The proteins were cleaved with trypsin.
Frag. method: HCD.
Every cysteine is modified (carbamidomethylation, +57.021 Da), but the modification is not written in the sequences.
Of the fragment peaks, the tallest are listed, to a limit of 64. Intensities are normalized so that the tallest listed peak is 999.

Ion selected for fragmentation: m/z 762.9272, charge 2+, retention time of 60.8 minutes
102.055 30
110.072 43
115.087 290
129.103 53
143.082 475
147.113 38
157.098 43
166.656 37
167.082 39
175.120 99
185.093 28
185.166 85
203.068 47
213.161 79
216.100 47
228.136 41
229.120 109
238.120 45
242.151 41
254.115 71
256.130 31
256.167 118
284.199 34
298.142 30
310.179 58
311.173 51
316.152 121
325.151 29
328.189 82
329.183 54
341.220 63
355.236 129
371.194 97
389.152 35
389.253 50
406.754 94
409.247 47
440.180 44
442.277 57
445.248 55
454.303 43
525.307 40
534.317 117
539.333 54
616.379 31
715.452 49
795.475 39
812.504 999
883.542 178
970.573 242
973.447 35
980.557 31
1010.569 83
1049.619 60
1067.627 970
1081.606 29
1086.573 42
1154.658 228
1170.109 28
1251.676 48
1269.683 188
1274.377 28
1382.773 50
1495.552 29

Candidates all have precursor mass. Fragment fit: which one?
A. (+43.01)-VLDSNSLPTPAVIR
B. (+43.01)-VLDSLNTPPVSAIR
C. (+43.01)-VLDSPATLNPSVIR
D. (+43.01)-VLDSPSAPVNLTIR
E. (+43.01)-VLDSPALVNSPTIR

D, that is, (+43.01)-VLDSPSAPVNLTIR. How many b and y ions match? 9 for A, 9 for B, 10 for C, 17 for D and 11 for E.

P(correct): 99%
Annotated peaks: a1 115.09 | b1 143.08 | int. SP-CO 157.10 | int. SP-H2O 167.08 | y1 175.12 | int. SP 185.09 | int. DS 203.07 | int. NL 228.14 | int. LD 229.12 | int. PSA-H2O 238.12 | int. PSA 256.13 | b2 256.17 | int. LDS-H2O 298.14 | int. PVN 311.17 | int. LDS 316.15 | int. NLT 329.18 | b3 371.19 | y3 389.25 | y7++ 406.75 | y8++ 442.28 | y10-H2O++ 525.31 | y10++ 534.32 | y5 616.38 | y6 715.45 | y7-NH3 795.48 | y7 812.50 | y8 883.54 | y9 970.57 | y10-H2O 1049.62 | y10 1067.63 | y11 1154.66 | y12-H2O 1251.68 | y12 1269.68 | y13 1382.77